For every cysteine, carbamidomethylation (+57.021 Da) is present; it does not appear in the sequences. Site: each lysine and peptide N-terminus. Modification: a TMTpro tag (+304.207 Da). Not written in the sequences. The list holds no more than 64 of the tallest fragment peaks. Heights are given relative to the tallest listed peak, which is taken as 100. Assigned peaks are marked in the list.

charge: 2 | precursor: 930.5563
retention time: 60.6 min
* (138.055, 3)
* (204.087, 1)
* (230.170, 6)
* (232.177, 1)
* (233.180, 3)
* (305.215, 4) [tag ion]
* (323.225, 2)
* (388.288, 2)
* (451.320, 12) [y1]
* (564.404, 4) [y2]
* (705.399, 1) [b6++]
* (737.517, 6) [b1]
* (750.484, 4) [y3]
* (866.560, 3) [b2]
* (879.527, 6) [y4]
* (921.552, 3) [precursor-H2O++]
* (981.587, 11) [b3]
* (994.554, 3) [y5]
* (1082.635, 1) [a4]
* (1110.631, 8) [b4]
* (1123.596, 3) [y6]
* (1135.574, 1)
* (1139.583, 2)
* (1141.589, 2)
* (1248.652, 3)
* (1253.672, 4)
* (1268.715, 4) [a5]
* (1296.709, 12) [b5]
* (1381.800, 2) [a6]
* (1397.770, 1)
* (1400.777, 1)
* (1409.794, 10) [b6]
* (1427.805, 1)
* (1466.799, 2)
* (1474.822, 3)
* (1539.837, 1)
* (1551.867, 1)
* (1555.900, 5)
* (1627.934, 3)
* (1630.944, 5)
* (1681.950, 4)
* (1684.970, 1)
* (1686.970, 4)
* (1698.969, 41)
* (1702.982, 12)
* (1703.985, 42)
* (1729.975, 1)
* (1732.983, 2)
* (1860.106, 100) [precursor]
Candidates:
- KEDEWIK (almost certain, 99%)
Mods: only the fixed ones; Molecular formula: C67[13C]21H141N13[15N]6O23; Monoisotopic mass: 1859.0974 Da; Mass error: +0.3 ppm; Cleavages seen: 6 of 6; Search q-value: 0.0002; Protein: Ubiquitin carboxyl-terminal hydrolase (Usp14, Q5U2N2); Residues: 442-448; Organism: Rattus norvegicus; Neutral mass: 1859.098 Da; Stretches of unproven order: none

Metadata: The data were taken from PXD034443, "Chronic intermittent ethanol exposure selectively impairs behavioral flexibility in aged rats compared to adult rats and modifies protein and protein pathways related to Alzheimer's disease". The sample was prepared from Rattus norvegicus. Sample details: material: hippocampus; time: young adult (8 weeks old at start); tmt mix: ethanol gavage and water gavage rats; fraction: 3. The peptides result from digestion with trypsin. Spectra were acquired on Q Exactive HF.